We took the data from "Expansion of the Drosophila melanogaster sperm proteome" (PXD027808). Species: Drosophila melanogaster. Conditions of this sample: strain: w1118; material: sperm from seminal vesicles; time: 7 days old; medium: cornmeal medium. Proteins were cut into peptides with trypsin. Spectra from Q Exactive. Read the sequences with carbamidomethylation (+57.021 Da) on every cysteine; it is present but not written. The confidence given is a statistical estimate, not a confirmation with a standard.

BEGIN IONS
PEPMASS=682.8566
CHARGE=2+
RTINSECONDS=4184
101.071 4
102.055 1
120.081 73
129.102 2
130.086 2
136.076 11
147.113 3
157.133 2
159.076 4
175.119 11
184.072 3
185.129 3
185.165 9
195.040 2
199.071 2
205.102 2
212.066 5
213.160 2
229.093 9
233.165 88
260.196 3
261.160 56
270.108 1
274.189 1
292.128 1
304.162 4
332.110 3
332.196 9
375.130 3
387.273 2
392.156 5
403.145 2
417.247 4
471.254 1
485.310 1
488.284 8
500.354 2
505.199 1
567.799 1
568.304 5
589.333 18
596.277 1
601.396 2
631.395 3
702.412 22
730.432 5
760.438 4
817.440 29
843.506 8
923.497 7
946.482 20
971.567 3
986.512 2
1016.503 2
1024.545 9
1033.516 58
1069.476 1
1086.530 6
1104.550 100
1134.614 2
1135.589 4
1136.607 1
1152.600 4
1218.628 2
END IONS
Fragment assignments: 102.06 is imm(E); 120.08 is imm(F); 157.13 is internal-LA-28; 159.08 is internal-AS; 175.12 is y1; 185.13 is internal-LA; 233.17 is a2; 261.16 is b2; 304.16 is y2; 332.11 is internal-SED; 332.20 is b3; 403.15 is internal-ASED; 417.25 is y3; 471.25 is y4-17; 488.28 is y4; 589.33 is y5; 702.41 is y6; 817.44 is y7; 946.48 is y8; 1016.50 is y9-17; 1033.52 is y9; 1086.53 is y10-18; 1104.55 is y10
Possible sequences:
1. FLASEDLTALER - confident, 99%
Mods: none | Calculated monoisotopic mass: 1363.6983 Da | Explained intensity: 79% | Bonds covered: 10 of 11 | Protein's organism: Drosophila melanogaster | Precursor neutral mass: 1363.699 Da | Order not fixed by the main ion series: F1-L2